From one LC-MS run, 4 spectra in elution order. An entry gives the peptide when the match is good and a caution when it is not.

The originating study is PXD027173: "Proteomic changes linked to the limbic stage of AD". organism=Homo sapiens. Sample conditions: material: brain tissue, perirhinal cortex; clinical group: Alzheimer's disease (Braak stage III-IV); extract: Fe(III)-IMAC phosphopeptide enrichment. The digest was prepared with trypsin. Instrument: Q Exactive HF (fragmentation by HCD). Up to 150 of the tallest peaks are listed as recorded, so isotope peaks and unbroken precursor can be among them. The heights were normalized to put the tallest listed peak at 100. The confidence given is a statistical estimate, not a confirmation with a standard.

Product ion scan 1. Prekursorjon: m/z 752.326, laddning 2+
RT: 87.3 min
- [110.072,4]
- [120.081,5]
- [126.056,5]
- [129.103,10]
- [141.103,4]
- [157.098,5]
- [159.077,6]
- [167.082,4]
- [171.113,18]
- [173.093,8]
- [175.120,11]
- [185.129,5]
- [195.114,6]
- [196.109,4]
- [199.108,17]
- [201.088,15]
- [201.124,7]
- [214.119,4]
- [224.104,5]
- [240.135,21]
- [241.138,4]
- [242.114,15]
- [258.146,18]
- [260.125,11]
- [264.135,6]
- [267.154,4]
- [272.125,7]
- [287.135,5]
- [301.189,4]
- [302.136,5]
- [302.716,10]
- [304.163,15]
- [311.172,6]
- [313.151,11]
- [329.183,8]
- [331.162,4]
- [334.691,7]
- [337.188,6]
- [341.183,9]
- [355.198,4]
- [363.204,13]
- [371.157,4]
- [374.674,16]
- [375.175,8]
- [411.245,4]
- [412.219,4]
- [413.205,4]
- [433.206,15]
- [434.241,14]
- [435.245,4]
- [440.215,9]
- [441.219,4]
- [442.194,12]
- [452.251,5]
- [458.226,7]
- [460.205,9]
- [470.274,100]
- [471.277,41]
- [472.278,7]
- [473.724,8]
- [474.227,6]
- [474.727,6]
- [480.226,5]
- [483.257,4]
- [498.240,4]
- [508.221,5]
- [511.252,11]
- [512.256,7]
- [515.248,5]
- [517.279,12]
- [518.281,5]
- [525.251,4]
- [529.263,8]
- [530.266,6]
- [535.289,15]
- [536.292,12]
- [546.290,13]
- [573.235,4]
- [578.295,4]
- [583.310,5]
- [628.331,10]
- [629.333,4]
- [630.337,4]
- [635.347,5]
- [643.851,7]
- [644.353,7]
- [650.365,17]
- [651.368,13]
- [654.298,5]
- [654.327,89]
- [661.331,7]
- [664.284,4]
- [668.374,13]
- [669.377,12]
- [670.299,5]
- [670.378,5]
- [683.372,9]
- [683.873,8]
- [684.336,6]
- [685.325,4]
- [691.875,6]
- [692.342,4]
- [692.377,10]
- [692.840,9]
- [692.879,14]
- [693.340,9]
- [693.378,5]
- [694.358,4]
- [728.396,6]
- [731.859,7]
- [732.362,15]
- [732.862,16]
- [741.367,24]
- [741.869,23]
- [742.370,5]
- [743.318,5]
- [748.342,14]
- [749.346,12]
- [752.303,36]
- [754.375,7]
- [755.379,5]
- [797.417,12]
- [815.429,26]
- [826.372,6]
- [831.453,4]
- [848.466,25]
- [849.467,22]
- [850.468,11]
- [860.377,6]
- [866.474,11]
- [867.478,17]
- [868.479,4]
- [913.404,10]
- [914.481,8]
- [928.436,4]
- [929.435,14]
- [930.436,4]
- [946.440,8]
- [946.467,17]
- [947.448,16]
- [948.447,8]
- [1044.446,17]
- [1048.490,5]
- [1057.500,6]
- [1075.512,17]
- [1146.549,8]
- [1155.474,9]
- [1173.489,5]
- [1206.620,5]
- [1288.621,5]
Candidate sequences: {"TGTAEMSS(+79.97)ILEER": 0.98}
Modified residues: phosphorylation on S8; Monoisotopic mass: 1502.6324 Da; Intensity explained: 18%; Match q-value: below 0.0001; Source protein: ATP synthase F(1) complex subunit alpha, mitochondrial (ATP5F1A, P25705); Protein positions: 46-58; Taxon: Homo sapiens; Measured neutral mass: 1502.637 Da; Residues the ladder does not order: T1-G2, S8-I9
Assignments: 159.077 b2 | 175.120 y1 | 242.114 b3-H2O | 260.125 b3 | 287.135 y2-NH3 | 302.136 int. TAE | 304.163 y2 | 313.151 b4-H2O | 331.162 b4 | 433.206 y3 | 442.194 b5-H2O | 460.205 b5 | 529.263 y4-NH3 | 546.290 y4 | 573.235 b6-H2O | 664.284 y11-H2O++ | 728.396 y6-H3PO4 | 743.318 precursor-H2O++ | 815.429 y7-H3PO4 | 826.372 y6 | 860.377 b9-H3PO4 | 913.404 y7 | 946.467 y8-H3PO4 | 1044.446 y8 | 1075.512 y9-H3PO4 | 1146.549 y10-H3PO4 | 1155.474 y9-H2O | 1173.489 y9

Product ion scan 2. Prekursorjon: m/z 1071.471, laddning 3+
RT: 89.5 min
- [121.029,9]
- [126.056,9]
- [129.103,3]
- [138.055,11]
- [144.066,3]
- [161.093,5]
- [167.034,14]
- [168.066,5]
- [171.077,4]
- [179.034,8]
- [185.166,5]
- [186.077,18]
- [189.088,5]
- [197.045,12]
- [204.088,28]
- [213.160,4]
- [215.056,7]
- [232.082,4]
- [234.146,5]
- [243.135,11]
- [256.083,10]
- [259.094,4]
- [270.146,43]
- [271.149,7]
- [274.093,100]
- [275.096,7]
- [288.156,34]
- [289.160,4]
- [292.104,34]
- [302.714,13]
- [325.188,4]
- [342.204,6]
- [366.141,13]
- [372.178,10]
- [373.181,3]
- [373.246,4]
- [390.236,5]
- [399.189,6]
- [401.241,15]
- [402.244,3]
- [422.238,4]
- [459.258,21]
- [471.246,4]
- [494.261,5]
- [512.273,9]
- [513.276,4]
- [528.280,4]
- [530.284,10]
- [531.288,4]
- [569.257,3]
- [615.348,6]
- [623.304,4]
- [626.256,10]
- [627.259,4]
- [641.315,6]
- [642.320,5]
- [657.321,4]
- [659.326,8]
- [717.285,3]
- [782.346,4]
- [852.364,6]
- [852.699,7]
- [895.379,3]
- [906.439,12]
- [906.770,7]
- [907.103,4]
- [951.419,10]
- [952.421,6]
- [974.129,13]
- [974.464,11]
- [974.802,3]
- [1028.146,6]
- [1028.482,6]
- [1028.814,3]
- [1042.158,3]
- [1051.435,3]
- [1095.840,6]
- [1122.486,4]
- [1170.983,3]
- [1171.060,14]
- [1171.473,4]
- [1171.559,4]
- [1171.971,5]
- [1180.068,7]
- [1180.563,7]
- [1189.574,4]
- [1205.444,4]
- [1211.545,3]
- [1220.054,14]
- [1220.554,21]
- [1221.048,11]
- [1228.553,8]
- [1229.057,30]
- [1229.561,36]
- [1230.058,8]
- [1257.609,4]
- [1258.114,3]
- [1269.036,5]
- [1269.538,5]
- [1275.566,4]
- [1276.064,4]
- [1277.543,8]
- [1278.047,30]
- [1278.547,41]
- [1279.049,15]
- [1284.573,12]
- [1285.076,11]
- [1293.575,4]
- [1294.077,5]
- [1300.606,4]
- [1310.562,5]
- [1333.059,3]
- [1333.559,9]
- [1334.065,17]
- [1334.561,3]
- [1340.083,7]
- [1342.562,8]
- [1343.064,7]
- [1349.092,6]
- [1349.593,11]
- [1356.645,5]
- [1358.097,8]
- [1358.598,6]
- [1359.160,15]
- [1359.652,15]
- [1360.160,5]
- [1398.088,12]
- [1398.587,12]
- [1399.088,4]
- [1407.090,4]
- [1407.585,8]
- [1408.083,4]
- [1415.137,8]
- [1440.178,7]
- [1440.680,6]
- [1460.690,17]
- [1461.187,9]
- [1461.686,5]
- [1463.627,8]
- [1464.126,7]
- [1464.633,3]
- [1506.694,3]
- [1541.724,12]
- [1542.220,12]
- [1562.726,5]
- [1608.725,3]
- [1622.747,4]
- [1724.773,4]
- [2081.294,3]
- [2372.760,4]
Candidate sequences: {"STVLEEPVQEDATQETHISS(+79.97)PVES(+79.97)PSQK": 0.50, "STVLEEPVQEDATQETHIS(+79.97)SPVES(+79.97)PSQK": 0.35}
The doubt is over which residue is modified.
Source protein: Ankyrin repeat and sterile alpha motif domain-containing protein 1B (ANKS1B, Q7Z6G8); Protein positions: 291-318; Taxon: Homo sapiens; Measured neutral mass: 3211.391 Da
Assignments for the leading candidate: 129.103 y1-H2O | 161.093 a2 | 171.077 b2-H2O | 189.088 b2 | 270.146 b3-H2O | 271.149 b3-H2O isotope | 288.156 b3 | 289.160 b3 isotope | 325.188 int. PVQ | 342.204 int. VLE | 372.178 int. LEE | 373.181 int. LEE isotope | 373.246 a4 | 401.241 b4 | 402.244 b4 isotope | 459.258 y4 | 471.246 int. VLEE | 512.273 b5-H2O | 513.276 b5-H2O isotope | 528.280 y5-H3PO4 | 530.284 b5 | 531.288 b5 isotope | 569.257 int. PVQED | 626.256 y5 | 627.259 y5 isotope | 641.315 b6-H2O | 657.321 y6-H3PO4 | 659.326 b6 | 951.419 y8 | 952.421 y8 isotope | 1122.486 b20-H2O++ | 1205.444 y10 | 1228.553 y22-H3PO4++ | 1269.036 y22-NH3++ | 1269.538 y22-NH3++ isotope | 1277.543 y22++ | 1333.059 y23-H2O++ | 1333.559 y23-NH3++ | 1334.065 y23-NH3++ isotope | 1334.561 y23-NH3++ 2nd isotope

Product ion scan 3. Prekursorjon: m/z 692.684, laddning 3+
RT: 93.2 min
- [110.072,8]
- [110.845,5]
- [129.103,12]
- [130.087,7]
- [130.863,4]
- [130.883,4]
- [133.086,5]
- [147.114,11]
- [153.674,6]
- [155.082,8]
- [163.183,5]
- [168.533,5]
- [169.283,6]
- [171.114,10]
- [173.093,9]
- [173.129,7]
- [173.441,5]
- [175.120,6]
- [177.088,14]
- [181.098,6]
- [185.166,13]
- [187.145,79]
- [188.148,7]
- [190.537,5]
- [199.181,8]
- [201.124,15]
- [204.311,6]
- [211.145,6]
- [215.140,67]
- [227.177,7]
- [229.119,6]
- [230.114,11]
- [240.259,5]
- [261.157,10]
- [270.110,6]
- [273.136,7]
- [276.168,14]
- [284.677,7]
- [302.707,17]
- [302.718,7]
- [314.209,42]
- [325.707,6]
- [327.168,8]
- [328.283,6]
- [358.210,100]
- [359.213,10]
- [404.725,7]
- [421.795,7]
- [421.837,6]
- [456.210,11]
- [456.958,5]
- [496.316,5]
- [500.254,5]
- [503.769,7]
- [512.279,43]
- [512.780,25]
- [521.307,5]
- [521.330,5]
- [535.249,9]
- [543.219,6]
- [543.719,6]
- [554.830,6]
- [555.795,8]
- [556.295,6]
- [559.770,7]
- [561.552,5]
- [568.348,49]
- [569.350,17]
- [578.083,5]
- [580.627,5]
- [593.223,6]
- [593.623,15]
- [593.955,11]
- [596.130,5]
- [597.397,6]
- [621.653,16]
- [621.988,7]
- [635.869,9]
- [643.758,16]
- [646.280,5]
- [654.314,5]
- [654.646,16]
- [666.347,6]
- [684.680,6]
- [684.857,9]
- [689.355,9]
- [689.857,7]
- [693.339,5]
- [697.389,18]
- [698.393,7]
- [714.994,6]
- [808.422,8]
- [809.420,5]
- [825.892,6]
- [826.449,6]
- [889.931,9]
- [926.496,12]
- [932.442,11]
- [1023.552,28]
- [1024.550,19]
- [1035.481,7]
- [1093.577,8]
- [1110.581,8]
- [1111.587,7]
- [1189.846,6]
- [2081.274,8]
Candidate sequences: {"TLVLSSS(+79.97)PTSPTQEPLPGGK": 0.90}
Modified residues: phosphorylation on S7; Monoisotopic mass: 2075.0188 Da; Intensity explained: 59%; Source protein: Rab-3A-interacting protein (RAB3IP, Q96QF0); Protein positions: 257-276; Taxon: Homo sapiens; Measured neutral mass: 2075.030 Da; Residues the ladder does not order: T1-L2, L4-T9, T12-Q13, P15-L16
Assignments: 129.103 y1-H2O | 130.087 y1-NH3 | 147.114 y1 | 155.082 int. PG | 173.129 int. LS-CO | 187.145 a2 | 188.148 a2 isotope | 201.124 int. LS | 211.145 int. PL | 215.140 b2 | 230.114 int. TQ | 261.157 y3 | 284.677 y6++ | 314.209 b3 | 327.168 int. PTQ | 358.210 y4 | 359.213 y4 isotope | 456.210 int. PTQE | 496.316 b5-H2O | 503.769 y10-NH3++ | 512.279 y10++ | 512.780 y10++ isotope | 555.795 y11++ | 556.295 y11++ isotope | 568.348 y6 | 569.350 y6 isotope | 666.347 int. PTQEPL | 689.355 y14-H3PO4++ | 689.857 y14-H3PO4++ isotope | 697.389 y7 | 698.393 y7 isotope | 808.422 y8-NH3 | 809.420 y8-NH3 isotope | 926.496 y9 | 1023.552 y10 | 1024.550 y10 isotope | 1035.481 b10-H2O | 1110.581 y11 | 1111.587 y11 isotope

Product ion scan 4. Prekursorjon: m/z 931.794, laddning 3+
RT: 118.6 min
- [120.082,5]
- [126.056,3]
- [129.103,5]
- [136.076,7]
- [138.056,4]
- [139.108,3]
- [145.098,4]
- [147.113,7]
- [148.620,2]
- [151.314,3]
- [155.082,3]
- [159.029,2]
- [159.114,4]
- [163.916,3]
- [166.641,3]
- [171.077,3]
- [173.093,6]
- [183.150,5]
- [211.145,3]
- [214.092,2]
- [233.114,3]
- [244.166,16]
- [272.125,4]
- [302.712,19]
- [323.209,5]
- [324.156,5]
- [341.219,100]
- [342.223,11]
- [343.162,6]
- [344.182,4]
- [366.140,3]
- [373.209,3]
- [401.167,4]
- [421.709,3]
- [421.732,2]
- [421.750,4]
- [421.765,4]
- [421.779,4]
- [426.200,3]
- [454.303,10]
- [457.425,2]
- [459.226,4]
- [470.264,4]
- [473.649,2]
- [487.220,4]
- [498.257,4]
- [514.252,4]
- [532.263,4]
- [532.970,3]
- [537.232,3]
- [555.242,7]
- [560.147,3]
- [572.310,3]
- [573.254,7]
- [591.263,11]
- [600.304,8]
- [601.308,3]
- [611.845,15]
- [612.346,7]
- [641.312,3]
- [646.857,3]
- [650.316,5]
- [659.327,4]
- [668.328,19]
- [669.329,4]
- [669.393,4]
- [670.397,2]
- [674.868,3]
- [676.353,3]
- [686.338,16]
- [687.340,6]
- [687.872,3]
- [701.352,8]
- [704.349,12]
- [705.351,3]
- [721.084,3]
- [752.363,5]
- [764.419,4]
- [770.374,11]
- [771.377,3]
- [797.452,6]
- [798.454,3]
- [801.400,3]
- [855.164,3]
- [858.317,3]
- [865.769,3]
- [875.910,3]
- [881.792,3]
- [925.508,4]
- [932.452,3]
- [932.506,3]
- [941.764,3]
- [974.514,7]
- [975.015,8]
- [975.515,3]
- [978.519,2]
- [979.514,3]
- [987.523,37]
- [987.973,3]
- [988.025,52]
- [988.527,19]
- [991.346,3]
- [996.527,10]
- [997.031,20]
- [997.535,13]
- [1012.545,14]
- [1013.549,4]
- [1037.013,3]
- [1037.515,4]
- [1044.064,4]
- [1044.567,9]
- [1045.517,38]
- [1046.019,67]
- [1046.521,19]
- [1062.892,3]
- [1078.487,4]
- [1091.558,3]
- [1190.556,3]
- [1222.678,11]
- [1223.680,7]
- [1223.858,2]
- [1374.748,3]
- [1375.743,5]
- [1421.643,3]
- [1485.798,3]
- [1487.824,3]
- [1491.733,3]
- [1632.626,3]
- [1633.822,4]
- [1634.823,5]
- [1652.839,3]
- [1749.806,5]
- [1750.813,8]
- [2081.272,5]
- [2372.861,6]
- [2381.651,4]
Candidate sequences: {"ATSTTELPPEYLTS(+79.97)PLSQQSQLPPK": 0.65, "ATSTTELPPEYLT(+79.97)SPLSQQSQLPPK": 0.30}
The doubt is over which residue is modified.
Source protein: Hepatocyte growth factor-regulated tyrosine kinase substrate (HGS, O14964); Protein positions: 227-251; Taxon: Homo sapiens; Measured neutral mass: 2792.360 Da
Assignments for the leading candidate: 129.103 y1-H2O | 136.076 imm(Y) | 145.098 a2 | 147.113 y1 | 155.082 b2-H2O | 173.093 b2 | 244.166 y2 | 323.209 y3-H2O | 324.156 int. PPE | 341.219 y3 | 342.223 y3 isotope | 343.162 b4-H2O | 344.182 int. TEL | 454.303 y4 | 487.220 int. PPEY | 573.254 b6-H2O | 591.263 b6 | 600.304 int. PPEYL | 601.308 int. PPEYL isotope | 611.845 y11++ | 612.346 y11++ isotope | 669.393 y6 | 670.397 y6 isotope | 676.353 a7 | 686.338 b7-H2O | 687.340 b7-H2O isotope | 701.352 int. PPEYLT | 704.349 b7 | 705.351 b7 isotope | 797.452 y7 | 798.454 y7 isotope | 801.400 b8 | 925.508 y8 | 996.527 y18-H3PO4++ | 997.031 y18-H3PO4++ isotope | 997.535 y18-H3PO4++ 2nd isotope | 1012.545 y9 | 1013.549 y9 isotope | 1037.013 y18-NH3++ | 1037.515 y18-NH3++ isotope | 1045.517 y18++ | 1046.019 y18++ isotope | 1046.521 y18++ 2nd isotope | 1190.556 b11 | 1222.678 y11 | 1223.680 y11 isotope